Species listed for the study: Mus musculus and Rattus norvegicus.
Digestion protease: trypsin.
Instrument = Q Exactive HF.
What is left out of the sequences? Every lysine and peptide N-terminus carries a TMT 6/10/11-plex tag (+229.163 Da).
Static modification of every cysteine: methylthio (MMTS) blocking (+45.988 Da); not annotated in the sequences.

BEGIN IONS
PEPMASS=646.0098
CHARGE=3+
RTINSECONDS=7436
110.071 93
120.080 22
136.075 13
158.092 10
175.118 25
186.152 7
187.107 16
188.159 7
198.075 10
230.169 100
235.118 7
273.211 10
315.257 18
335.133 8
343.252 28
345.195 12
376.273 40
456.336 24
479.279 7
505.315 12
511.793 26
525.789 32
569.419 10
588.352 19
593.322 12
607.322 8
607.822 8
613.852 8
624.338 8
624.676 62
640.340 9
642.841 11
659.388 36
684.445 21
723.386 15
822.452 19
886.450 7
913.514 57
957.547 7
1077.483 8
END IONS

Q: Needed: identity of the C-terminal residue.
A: Lysine, symbol K.

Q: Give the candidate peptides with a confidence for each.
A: ILLDNDHYAM(+15.99)EK
Reliability: near certain, 99%

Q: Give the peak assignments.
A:
whole tag: 230.17
H immonium: 110.07
precursor-CH4SO+++: 624.68
b6: 913.51
y1: 376.27
y4-CH4SO: 659.39
b7++: 525.79
b1: 343.25
b2: 456.34
b4: 684.45
y3-CH4SO: 588.35
y5-CH4SO: 822.45
a1: 315.26
y4: 723.39
Y immonium: 136.08
y2: 505.32
b9++: 642.84
b3: 569.42
precursor-NH3+++: 640.34
b8++ 13C: 607.82
b8++: 607.32
y5: 886.45

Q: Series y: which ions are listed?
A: y1, y2, y4 and y5.